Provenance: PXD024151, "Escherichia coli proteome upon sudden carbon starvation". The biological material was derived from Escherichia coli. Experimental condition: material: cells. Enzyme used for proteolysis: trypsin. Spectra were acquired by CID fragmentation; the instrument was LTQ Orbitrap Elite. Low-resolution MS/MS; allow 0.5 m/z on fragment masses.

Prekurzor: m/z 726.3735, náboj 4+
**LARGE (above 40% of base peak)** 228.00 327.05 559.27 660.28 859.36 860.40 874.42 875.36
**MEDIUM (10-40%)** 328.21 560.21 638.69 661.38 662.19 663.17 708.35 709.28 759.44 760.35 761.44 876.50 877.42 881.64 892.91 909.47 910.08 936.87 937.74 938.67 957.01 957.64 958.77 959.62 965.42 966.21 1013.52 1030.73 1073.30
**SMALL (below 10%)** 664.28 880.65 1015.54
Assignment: LNVPENPIIPYIEGDGIGVDVTPAMLK and a calcium ion in place of two protons (+37.947 Da), position not fixed by the fragments
Confidence: low, 40%
Precursor neutral mass: 2901.465 Da
Explained peaks: y5 559.27 | y6 660.28 | y7 759.44 | y8 874.42 | y18^2 957.01 | b2 228.00 | b3 327.05 | b8 877.42 | b16^2 880.65 | b17^2 936.87 | b18^2 965.42 | b8-17 860.40 | y19^2 or y10-17 1013.52 | y5+i 560.21 | y6+i 661.38 | y8+i 875.36